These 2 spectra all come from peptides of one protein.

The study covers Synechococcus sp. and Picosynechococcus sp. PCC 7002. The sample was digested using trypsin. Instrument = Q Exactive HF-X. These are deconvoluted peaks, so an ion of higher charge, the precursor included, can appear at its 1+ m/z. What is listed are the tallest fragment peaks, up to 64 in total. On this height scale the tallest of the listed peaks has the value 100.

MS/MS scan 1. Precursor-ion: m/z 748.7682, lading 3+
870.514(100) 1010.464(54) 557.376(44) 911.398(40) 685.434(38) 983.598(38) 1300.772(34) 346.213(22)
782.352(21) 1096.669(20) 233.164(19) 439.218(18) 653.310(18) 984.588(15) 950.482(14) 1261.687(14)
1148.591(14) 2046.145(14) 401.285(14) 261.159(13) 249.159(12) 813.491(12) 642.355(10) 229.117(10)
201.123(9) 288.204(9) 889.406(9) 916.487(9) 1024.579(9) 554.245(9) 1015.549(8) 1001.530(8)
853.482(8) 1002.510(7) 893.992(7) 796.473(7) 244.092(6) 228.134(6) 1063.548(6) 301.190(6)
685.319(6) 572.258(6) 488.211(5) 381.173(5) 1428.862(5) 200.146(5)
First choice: VVFLNENKGFILGQQGVILR
Chance of being right: 99%
Fragment annotation: {"internal LN": 228.134, "internal FL-CO": 233.164, "internal NE": 244.092, "internal FL": 261.159, "y2": 288.204, "b3": 346.213, "y3": 401.285, "y5": 557.376, "y6": 685.434, "y7-NH3": 796.473, "y7": 813.491, "y8-NH3": 853.482, "y8": 870.514, "y9": 983.598, "b9": 1001.530, "y10": 1096.669, "b11": 1261.687, "y12": 1300.772, "y13": 1428.862, "y18": 2046.145}

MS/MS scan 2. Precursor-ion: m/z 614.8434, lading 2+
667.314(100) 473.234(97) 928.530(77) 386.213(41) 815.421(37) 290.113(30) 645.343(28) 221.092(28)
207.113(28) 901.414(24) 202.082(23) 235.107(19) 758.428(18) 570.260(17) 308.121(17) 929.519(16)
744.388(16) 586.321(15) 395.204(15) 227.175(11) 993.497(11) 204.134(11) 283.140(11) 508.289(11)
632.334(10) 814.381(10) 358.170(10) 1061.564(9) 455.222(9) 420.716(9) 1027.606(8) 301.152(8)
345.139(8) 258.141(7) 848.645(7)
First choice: NSVGLLHIGYR
Chance of being right: 99%
Fragment annotation: {"b2": 202.082, "b3-H2O": 283.140, "b3": 301.152, "b4": 358.170, "y3": 395.204, "y4": 508.289, "y5": 645.343, "y6": 758.428, "y8": 928.530, "y9": 1027.606}

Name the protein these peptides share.
Photosystem II assembly lipoprotein Ycf48 (ycf48, Q8RSW4, Picosynechococcus sp.).

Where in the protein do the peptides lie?
NSVGLLHIGYR (263-273), VVFLNENKGFILGQQGVILR (313-332).

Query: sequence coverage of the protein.
They cover 9% of the protein, 31 of its 340 residues.